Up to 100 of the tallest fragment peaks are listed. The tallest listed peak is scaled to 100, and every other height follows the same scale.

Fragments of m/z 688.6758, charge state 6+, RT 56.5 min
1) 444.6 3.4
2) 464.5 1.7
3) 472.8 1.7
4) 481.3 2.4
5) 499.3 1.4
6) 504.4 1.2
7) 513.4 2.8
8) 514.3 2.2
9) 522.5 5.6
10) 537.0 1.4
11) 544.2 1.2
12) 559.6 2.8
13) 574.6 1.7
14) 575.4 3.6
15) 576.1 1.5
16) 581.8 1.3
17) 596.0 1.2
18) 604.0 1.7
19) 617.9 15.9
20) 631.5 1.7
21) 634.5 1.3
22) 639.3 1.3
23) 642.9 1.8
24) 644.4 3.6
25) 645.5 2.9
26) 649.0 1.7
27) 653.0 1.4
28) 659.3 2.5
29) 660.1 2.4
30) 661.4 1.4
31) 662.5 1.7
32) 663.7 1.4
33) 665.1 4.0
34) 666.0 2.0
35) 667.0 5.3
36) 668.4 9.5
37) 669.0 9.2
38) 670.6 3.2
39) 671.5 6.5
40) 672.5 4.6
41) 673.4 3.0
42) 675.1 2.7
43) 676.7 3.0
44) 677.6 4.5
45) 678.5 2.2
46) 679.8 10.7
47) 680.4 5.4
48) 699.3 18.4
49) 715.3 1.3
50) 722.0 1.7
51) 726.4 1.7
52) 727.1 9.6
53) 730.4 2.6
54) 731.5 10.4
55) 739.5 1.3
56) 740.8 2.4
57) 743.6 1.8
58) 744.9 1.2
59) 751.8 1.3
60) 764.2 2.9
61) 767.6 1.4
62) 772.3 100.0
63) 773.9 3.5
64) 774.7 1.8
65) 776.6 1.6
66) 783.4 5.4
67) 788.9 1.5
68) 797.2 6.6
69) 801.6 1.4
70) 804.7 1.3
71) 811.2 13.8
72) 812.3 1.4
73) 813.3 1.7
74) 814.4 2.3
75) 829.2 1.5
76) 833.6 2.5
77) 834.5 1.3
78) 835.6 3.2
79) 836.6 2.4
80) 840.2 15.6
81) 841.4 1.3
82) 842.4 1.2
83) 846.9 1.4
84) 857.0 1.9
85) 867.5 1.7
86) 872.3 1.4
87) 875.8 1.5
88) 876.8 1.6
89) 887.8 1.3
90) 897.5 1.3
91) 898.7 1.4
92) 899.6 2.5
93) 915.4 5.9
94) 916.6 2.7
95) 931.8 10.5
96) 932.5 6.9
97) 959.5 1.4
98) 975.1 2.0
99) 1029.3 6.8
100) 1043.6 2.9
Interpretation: KSPPAYQDGVYEPAGQDRPNPFTISEIAHKGESGLGSAR
ID confidence: strong
Mods: none
Elemental formula: C180H276N52O60
Calculated mass: 4126.0144 Da
Explained intensity: 30%
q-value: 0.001
Neutral mass: 4126.011 Da
Order taken from the database: K1-Y6, D8-V10, Y11-E12, P13-K30, G31-R39
Fragment annotation:
644.4,b6
668.4,b12++
772.3,b7
833.6,y9
834.5,y9 M+1
931.8,y27+++
1043.6,b10

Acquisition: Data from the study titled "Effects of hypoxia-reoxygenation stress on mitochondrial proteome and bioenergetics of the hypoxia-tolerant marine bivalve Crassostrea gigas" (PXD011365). Sample origin: Magallana gigas. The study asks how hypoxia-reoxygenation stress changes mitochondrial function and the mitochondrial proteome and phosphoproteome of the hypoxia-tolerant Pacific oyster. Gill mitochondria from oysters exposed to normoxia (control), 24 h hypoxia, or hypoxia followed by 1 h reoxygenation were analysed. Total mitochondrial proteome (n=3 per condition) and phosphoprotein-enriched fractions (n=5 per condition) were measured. Sample conditions: material: gill mitochondria. The enzyme used for digestion was trypsin. Fragmentation was carried out by CID. The fragment scans are low resolution (about ±0.5 m/z).